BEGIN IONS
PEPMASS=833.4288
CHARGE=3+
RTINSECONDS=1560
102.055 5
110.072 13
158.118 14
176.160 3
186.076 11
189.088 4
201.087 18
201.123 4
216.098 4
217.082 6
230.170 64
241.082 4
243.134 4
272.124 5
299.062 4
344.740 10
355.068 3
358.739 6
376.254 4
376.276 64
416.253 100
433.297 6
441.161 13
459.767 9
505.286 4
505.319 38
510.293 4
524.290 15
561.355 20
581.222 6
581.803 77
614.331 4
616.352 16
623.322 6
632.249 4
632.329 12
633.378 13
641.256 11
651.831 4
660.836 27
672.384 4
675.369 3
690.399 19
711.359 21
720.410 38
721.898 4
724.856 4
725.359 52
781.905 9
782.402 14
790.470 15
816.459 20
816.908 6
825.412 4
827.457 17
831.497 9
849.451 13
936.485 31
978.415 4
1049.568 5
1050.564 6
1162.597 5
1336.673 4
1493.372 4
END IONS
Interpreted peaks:
376.276,y1
505.319,y2
633.378,y3
720.410,y4
849.451,y5
936.485,y6
1049.568,y7
1336.673,y10
358.739,b2^2
831.497,b3
416.253,b3^2
459.767,b4^2
524.290,b5^2
1162.597,b6
581.803,b6^2
632.329,b7^2
660.836,b8^2
725.359,b9^2
781.905,b10^2
825.412,b11^2
616.352,y3-NH3
623.322,b7-H2O^2
651.831,b8-H2O^2
816.908,b11-NH3^2
189.088,int SE-CO
201.123,int LS
216.098,int SQ
217.082,int SE
243.134,int EL
102.055,imm. E
230.170,tag ion
782.402,b10^2 M+1
1050.564,y7 M+1
Peptide: [+229.1629]-K[+229.1629]EDSEDTGELSESQEK[+229.1629]
How sure: almost certain
Next best: none in contention
Elemental formula: C95[13C]12H175N22[15N]3O42 | Mass error: +0.2 ppm | Share of listed intensity explained: 71% | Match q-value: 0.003 | From protein: SH3 domain-binding glutamic acid-rich protein (Sh3bgr, Q9WUZ7) | Peptide ends: one end was not made by the enzyme | Order taken from the database: K1-E2

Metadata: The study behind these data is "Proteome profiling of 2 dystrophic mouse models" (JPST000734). Sample from Mus musculus. Sample conditions: strain: C57BL/6 background; material: tibialis anterior muscle; health: mixed: healthy and Duchenne muscular dystrophy models; time: 80 weeks of age; multiplexed genotypes: wild type, mdx, mdx52 (3 mice each); fraction: IEF fraction 19. Proteins were cut into peptides with trypsin. Spectra from Q Exactive, fragmentation method HCD.